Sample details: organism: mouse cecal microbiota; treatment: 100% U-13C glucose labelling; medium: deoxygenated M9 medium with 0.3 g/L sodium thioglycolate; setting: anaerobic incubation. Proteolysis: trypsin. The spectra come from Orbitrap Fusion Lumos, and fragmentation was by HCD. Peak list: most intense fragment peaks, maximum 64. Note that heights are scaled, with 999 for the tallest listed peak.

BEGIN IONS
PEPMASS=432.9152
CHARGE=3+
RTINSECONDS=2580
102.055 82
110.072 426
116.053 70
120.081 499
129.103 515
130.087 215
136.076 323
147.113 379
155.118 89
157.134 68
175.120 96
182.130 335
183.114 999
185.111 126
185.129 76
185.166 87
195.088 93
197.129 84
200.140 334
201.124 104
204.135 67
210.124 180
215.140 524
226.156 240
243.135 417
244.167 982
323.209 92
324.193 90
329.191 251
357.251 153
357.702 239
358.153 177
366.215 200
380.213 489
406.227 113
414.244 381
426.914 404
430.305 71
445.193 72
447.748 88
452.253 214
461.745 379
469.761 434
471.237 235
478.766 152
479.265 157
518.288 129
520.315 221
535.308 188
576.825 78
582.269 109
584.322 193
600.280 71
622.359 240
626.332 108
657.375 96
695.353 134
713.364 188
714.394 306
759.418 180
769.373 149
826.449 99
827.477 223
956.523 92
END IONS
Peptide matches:
  QVLELGHYLPK: 0.99
Molecular formula: C61H97N15O16
Theoretical neutral mass: 1295.7238 Da
Precursor mass error: -0.0 ppm
Share of listed intensity explained: 70%
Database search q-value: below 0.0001
Observed mass: 1295.724 Da
Stretches of unproven order: Q1-V2
Interpreted peaks: 147.113 -> y1 | 244.167 -> y2 | 357.251 -> y3 | 520.315 -> y4 | 657.375 -> y5 | 329.191 -> y5++ | 714.394 -> y6 | 357.702 -> y6++ | 827.477 -> y7 | 414.244 -> y7++ | 956.523 -> y8 | 478.766 -> y8++ | 535.308 -> y9++ | 129.103 -> y1-H2O | 130.087 -> y1-NH3 | 226.156 -> y2-H2O | 469.761 -> y8-H2O++ | 210.124 -> b2-H2O | 323.209 -> b3-H2O | 324.193 -> b3-NH3 | 452.253 -> b4-H2O | 622.359 -> b6-H2O | 759.418 -> b7-H2O | 380.213 -> b7-H2O++ | 461.745 -> b8-H2O++ | 518.288 -> b9-H2O++ | 200.140 -> a2 | 426.914 -> precursor-H2O+++ | 195.088 -> internal GH | 215.140 -> internal LE-CO | 243.135 -> internal LE | 358.153 -> internal GHY | 471.237 -> internal LGHY | 102.055 -> imm(E) | 110.072 -> imm(H) | 136.076 -> imm(Y) | 479.265 -> y8++ isotope